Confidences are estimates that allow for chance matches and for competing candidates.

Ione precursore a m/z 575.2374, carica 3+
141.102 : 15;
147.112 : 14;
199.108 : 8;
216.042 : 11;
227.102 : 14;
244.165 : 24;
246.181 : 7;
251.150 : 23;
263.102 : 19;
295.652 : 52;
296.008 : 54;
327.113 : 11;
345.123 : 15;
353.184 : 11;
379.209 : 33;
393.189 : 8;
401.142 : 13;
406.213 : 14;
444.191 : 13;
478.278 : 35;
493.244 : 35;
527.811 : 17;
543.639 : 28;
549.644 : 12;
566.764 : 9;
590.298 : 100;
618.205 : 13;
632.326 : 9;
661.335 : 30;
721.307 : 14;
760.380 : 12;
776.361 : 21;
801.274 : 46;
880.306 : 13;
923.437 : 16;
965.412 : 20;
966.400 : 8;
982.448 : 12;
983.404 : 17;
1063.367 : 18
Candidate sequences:
1) LHQVY(ph)FDAPS(ph)C(cam)VK (99%)
Chemical formula: C71H108N18O26P2S
Matched intensity: 20%
Backbone bonds with an ion: 8 of 12
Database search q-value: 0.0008
Order not fixed by the main ion series: L1-H2, F6-D7, A8-S10
Labelled peaks:
147.112  y1
216.042  immonium Y(ph)
246.181  y2
251.150  b2
379.209  b3
406.213  y3
478.278  b4
721.307  b5
983.404  b7

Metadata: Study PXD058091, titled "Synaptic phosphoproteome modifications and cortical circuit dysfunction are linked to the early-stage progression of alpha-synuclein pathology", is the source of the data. This one is from Mus musculus. Conditions of this sample: strain: C57; material: sensorimotor cortex homogenate; treatment: alpha-synuclein preformed fibrils; time: 3 months post-injection; extract: phosphopeptide enrichment (PolyMAC). Digested with trypsin. The spectra come from Orbitrap Fusion Lumos, and fragmentation was by HCD.